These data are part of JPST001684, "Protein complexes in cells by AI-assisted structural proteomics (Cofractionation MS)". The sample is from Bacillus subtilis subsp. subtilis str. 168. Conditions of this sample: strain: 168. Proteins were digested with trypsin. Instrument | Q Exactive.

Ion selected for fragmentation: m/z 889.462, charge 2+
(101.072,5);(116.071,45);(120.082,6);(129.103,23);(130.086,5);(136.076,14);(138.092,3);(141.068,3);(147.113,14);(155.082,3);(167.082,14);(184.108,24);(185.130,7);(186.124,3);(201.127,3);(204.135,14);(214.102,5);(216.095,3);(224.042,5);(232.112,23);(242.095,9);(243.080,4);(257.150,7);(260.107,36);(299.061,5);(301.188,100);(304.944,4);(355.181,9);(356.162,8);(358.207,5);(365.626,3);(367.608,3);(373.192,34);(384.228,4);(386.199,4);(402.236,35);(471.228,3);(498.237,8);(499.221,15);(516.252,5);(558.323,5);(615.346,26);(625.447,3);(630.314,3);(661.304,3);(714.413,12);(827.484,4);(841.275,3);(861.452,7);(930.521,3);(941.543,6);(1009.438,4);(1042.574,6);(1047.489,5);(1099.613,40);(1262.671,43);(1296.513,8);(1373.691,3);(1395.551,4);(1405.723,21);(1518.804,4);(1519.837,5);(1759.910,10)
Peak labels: 101.072 = a1; 129.103 = y1-H2O; 130.086 = y1-NH3; 136.076 = imm. Y; 147.113 = y1; 155.082 = internal PG; 186.124 = y2-H2O; 204.135 = y2; 232.112 = a2; 242.095 = b2-H2O; 243.080 = b2-NH3; 257.150 = internal LE[+14.0157]; 260.107 = b2; 301.188 = y3; 355.181 = b3-H2O; 356.162 = b3-NH3; 373.192 = b3; 384.228 = y4-H2O; 402.236 = y4; 498.237 = b4-H2O; 499.221 = b4-NH3; 516.252 = b4; 558.323 = y6; 615.346 = y7; 661.304 = b5-H2O; 714.413 = y8; 941.543 = y10; 1042.574 = y11; 1047.489 = b9-NH3; 1099.613 = y12; 1262.671 = y13; 1405.723 = y14; 1518.804 = y15
Call: QMLE[+14.0157]YGTNIVGGVTPGK
Posterior probability: 90%
Other candidates: none
Calculated monoisotopic mass: 1776.9080 Da | Backbone bonds with an ion: 13 of 16 | Organism: Bacillus subtilis | Precursor neutral mass: 1776.909 Da | Stretches of unproven order: Q1-M2, N8-I9, G12-V13